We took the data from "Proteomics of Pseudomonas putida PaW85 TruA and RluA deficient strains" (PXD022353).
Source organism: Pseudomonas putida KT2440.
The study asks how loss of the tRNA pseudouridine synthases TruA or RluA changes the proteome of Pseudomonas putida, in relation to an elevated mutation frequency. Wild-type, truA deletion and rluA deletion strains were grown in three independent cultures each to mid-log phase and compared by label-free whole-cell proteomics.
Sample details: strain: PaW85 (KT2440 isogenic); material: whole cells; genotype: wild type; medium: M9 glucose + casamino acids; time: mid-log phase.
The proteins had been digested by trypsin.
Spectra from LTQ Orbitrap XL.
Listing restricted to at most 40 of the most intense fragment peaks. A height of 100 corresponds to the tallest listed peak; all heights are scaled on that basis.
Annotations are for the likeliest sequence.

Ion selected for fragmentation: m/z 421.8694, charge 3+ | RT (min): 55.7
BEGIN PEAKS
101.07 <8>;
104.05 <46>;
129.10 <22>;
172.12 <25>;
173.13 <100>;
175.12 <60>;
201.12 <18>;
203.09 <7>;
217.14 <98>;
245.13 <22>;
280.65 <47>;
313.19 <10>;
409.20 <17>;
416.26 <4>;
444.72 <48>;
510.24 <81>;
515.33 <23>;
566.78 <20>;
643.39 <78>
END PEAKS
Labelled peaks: [(175.12, "y1 +R"), (280.65, "y5++"), (409.20, "y8++ +AAD"), (444.72, "y9++ +A"), (510.24, "y10++ +M"), (566.78, "y11++ +L"), (245.13, "b2 +ML"), (217.14, "a2"), (203.09, "int(MA)"), (104.05, "imm(M)")]
Peptide candidates:
#1 MLMAAADGDGRR, almost certain, 99%
Monoisotopic mass: 1262.5860 Da
Precursor mass error: +0.3 ppm
Bonds covered: 6 of 11
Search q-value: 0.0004
From protein: Replication-associated recombination protein A (rarA, Q88FT0)
Residues: 196-207
Measured neutral mass: 1262.586 Da